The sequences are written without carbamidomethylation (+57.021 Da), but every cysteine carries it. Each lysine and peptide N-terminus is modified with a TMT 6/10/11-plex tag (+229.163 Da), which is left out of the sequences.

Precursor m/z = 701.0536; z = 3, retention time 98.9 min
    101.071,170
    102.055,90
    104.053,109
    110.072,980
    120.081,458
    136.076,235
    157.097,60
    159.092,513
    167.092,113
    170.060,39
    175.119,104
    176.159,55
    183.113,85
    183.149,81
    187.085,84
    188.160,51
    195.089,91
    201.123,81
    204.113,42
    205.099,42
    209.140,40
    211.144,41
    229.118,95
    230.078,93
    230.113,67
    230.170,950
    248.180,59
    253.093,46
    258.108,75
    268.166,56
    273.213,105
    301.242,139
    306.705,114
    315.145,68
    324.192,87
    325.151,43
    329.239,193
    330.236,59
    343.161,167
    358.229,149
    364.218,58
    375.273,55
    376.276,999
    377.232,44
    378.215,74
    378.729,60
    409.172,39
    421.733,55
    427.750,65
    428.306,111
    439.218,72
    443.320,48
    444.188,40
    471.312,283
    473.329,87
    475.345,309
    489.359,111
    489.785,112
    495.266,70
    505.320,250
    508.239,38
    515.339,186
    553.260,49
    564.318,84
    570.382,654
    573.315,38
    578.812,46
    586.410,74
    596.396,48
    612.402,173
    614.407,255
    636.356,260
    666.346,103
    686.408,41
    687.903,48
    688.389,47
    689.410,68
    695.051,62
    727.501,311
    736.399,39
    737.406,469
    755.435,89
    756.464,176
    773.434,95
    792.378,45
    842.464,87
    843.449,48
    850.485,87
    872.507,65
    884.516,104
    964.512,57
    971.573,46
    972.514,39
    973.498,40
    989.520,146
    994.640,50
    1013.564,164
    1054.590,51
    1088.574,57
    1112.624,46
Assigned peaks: 101.071 is imm. Q, 102.055 is imm. E, 110.072 is imm. H, 120.081 is imm. F, 159.092 is imm. W, 201.123 is internal EV-CO, 229.118 is internal EV, 230.113 is internal QE-CO, 230.170 is tag ion, 253.093 is internal DH, 258.108 is internal QE, 306.705 is y3++, 315.145 is internal WQ, 330.236 is a2, 358.229 is b2, 364.218 is y4++, 376.276 is y1, 421.733 is y5++, 443.320 is a3, 444.188 is internal WQE, 471.312 is b3, 475.345 is y2, 495.266 is y6++, 570.382 is b4, 612.402 is y3, 695.051 is prec-H2O+++, 756.464 is b5, 842.464 is y5, 884.516 is b6, 972.514 is y6-NH3, 989.520 is y6, 1013.564 is b7, 1112.624 is b8
Proposed sequence: GAIVWQEVFDDHVK (almost certain, 99%)
Mods: only the fixed ones; Elemental formula: C92[13C]8H151N21[15N]2O26; Monoisotopic mass: 2100.1410 Da; Matched intensity: 54%; Cleavages seen: 12 of 13; Observed mass: 2100.139 Da; Order not shown by the fragments: G1-A2

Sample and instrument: Source species: Canis lupus familiaris. Sample details: material: cerebrospinal fluid. Digestion: trypsin. The mass spectrometer used for acquisition was Q Exactive Plus.